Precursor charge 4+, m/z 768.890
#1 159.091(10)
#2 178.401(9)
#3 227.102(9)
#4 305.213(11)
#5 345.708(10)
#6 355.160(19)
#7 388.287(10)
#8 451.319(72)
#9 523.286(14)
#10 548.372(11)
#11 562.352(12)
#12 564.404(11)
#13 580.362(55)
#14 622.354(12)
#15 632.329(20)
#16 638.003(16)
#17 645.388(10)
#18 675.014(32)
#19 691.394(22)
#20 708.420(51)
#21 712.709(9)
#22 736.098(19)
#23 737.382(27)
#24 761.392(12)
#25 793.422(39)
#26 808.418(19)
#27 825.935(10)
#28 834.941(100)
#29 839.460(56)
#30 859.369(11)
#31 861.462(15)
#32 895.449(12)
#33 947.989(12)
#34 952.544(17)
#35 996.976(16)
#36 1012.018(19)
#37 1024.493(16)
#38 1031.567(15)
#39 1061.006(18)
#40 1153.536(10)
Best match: (tmtpro)-SMVDASEEK(tmtpro)T(ph)PEQIMQEK(tmtpro)
ID confidence: 0.99
Modifications: a TMTpro tag on the N-terminus, a TMTpro tag on K9, phosphorylation on T10 and a TMTpro tag on K18 | Molecular formula: C109[13C]21H218N25[15N]6O46PS2 | Intensity explained: 75% | Bonds covered: 14 of 17 | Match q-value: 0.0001 | Protein match: Centromere protein H (CENPH, Q9H3R5) | Species: Homo sapiens | Measured neutral mass: 3071.531 Da | Order taken from the database: S1-M2, T10-E12
Explained peaks: 834.941 = b10-H3PO4 2+, 451.319 = y1, 839.460 = y4, 580.362 = y2, 708.420 = y3, 793.422 = b9 2+, 737.382 = b4, 691.394 = y3-NH3, 808.418 = b5, 355.160 = PEQ internal, 1012.018 = b13-H3PO4 2+, 1061.006 = b13 2+, 952.544 = y5, 1024.493 = b7, 996.976 = b12 2+, 523.286 = b2, 947.989 = b12-H3PO4 2+, 895.449 = b6, 622.354 = b3, 562.352 = y2-H2O, 305.213 = tag ion, 1153.536 = b8, 345.708 = y3-H2O 2+, 227.102 = PE internal

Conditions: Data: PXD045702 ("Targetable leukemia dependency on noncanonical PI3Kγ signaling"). Species: Homo sapiens. The study examines the dependency of acute leukemia cells on noncanonical PI3Kγ signaling, including PAK1 as a substrate, and the effects of the PI3Kγ inhibitor eganelisib. These runs are two injections of one TMTpro-18plex multiplexed phosphopeptide-enriched sample, so the conditions are mixed within each run. The sample: extract: phosphopeptide enrichment (Fe-NTA). The peptides result from digestion with trypsin. How were the spectra acquired? On Orbitrap Fusion Lumos, using HCD.